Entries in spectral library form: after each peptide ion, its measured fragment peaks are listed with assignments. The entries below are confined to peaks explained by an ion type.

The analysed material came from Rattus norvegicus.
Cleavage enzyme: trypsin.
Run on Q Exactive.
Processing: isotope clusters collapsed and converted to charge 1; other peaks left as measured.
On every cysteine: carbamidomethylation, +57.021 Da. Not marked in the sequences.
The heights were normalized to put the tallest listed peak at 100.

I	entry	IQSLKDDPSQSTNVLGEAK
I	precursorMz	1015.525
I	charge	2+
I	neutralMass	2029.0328
m/z,Relative intensity %,Annotation
147.112,10,y1
216.097,8,internal QS
218.149,28,y2
225.123,6,b2-NH3
242.149,36,b2
311.171,28,b3-H2O
329.182,42,b3
329.219,5,internal SLK
347.191,5,y3
359.156,9,internal KDD
404.214,39,y4
424.254,9,b4-H2O
442.264,6,b4
444.247,6,internal SLKD
517.296,30,y5
616.366,7,y6
667.372,6,b6-H2O
685.387,10,b6
730.406,7,y7
800.415,43,b7
831.459,8,y8
918.488,17,y9
950.467,6,y18-NH3++
1006.517,6,parent-H2O++
1212.611,8,y12-H2O
1230.632,100,y12
1345.661,19,y13
1460.687,22,y14
1513.744,8,b14
1588.783,12,y15
1788.898,18,y17
Probability correct: 0.99